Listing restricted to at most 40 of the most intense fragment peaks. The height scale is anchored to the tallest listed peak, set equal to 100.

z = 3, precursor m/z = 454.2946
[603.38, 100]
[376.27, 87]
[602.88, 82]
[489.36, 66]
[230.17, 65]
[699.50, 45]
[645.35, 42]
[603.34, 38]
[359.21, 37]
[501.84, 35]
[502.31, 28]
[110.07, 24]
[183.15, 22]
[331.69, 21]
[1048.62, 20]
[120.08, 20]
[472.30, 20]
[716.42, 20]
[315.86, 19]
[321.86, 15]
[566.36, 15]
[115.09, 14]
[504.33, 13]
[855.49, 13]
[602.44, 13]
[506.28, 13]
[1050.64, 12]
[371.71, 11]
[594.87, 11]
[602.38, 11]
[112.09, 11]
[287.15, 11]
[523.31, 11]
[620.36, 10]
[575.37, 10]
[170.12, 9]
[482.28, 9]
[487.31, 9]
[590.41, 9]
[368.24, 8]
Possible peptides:
- (+229.16)-EFRPILK(+229.16)	0.99
Elemental formula: C59[13C]8H111N13[15N]2O14
Calculated mass: 1359.8644 Da
Precursor mass error: -1.8 ppm
Explained intensity: 47%
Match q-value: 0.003
Protein match: Filaggrin-2 (Flg2, Q2VIS4)
Measured neutral mass: 1359.862 Da
Interpreted peaks:
y1 376.27
y2 489.36
y3 602.44
y4 699.50
y6++ 501.84
b1 359.21
b2 506.28
b3++ 331.69
b3-NH3 645.35
b4-NH3++ 371.71
b5-NH3 855.49
imm R-NH3 112.09
imm F 120.08
intact tag 230.17

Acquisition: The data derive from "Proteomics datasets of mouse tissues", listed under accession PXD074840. Sample organism: Mus musculus. Conditions of this sample: strain: C57BL/6N; sex: male and female mixed in TMT set. Proteins were subjected to digestion with trypsin. Mass spectrometer: Orbitrap Exploris 240. Fragmentation method: HCD.